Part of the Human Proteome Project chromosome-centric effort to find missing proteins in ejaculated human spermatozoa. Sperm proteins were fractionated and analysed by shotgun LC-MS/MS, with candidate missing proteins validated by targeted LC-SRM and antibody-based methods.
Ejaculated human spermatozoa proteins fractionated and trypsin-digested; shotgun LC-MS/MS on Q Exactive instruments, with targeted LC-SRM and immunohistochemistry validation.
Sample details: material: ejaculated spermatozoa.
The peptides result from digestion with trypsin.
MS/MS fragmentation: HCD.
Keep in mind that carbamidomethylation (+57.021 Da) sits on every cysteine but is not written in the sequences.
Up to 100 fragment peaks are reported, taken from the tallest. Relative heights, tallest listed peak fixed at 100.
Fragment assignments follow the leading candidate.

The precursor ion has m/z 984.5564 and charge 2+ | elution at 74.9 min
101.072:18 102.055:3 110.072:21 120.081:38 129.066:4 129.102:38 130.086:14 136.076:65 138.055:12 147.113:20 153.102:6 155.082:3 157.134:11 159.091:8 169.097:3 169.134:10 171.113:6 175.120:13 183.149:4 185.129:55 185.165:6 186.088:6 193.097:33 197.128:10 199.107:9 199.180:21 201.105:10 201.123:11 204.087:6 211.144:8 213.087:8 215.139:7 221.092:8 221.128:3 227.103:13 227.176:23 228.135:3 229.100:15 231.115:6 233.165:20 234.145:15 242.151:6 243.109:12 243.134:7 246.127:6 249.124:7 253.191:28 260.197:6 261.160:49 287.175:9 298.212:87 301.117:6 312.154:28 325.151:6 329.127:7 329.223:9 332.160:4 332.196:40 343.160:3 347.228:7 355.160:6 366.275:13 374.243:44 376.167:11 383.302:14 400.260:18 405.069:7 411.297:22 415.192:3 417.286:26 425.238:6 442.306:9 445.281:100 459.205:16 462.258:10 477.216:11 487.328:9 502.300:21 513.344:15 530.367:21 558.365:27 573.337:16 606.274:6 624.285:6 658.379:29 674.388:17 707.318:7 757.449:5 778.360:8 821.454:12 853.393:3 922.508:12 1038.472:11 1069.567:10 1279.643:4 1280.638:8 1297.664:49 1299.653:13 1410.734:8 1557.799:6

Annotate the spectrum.
  147.113 y1 +K
  260.197 y2 +L
  445.281 y4 +NA
  502.300 y5 +G
  573.337 y6 +A
  674.388 y7 +T
  821.454 y8 +F
  922.508 y9 +T
  1069.567 y10 +F
  1297.664 y12 +PM
  1410.734 y13 +L
  1557.799 y14 +F
  185.129 b2 +LA
  298.212 b3 +I
  411.297 b4 +I
  558.365 b5 +F
  129.102 y1-H2O
  130.086 y1-NH3
  1279.643 y12-H2O
  1280.638 y12-NH3
  157.134 a2
  383.302 a4
  530.367 a5
  243.109 int AGN
  374.243 int IIF
  376.167 int PMF
  477.216 int PMFT
  487.328 int IIFL
  624.285 int PMFTF
  120.081 F immonium

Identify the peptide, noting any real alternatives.
LAIIFLPMFTFTAGNALK
ID confidence: secure

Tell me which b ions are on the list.
b2, b3, b4 and b5.

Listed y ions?
y1, y2, y4, y5, y6, y7, y8, y9, y10, y12, y13 and y14.

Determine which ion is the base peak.
The peak at m/z 445.281 is y4: the last 4 residues (NALK), charge 1+.

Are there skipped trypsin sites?
No site was missed.